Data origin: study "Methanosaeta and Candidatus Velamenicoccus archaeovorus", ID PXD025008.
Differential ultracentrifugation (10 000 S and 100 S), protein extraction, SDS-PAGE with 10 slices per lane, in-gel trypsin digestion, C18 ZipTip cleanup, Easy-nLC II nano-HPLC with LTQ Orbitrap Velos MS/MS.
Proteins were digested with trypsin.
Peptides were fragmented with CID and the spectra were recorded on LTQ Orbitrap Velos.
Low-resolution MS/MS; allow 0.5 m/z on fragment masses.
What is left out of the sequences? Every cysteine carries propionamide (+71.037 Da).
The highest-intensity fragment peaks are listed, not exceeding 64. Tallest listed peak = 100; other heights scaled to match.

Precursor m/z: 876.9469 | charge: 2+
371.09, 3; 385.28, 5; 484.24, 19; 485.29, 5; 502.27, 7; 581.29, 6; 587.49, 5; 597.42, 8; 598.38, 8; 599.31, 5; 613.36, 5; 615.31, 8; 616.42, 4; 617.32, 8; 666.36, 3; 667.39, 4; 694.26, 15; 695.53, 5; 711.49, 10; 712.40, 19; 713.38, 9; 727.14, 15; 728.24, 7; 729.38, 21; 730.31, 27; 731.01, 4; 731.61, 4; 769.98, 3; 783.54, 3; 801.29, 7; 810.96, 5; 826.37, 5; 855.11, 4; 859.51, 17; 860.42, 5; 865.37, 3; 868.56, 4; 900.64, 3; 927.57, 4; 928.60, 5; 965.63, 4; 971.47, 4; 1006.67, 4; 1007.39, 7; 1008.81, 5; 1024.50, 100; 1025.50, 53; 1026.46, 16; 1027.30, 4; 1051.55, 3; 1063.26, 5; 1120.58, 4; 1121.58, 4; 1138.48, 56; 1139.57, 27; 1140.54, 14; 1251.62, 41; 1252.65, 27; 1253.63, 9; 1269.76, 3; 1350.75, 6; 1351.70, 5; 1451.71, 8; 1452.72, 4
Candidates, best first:
1) MGITVLNPTVNESYSK: confident, 99%
Molecular formula: C76H125N19O26S
Calculated mass: 1751.8764 Da
Precursor mass error: +1.6 ppm
Backbone bonds with an ion: 8 of 15
Precursor neutral mass: 1751.879 Da
Peak identities: 385.28: b4-H2O; 484.24: y4 or b5-H2O; 502.27: b5; 597.42: b6-H2O; 613.36: y5; 615.31: b6; 616.42: b6 isotope; 711.49: b7-H2O; 712.40: b7-NH3; 713.38: b7-NH3 isotope; 727.14: y6; 728.24: y6 isotope; 729.38: b7; 1007.39: y9-NH3; 1024.50: y9; 1025.50: y9 isotope; 1120.58: y10-H2O; 1138.48: y10; 1139.57: y10 isotope; 1251.62: y11; 1252.65: y11 isotope; 1269.76: b12; 1350.75: y12; 1351.70: y12 isotope; 1451.71: y13; 1452.72: y13 isotope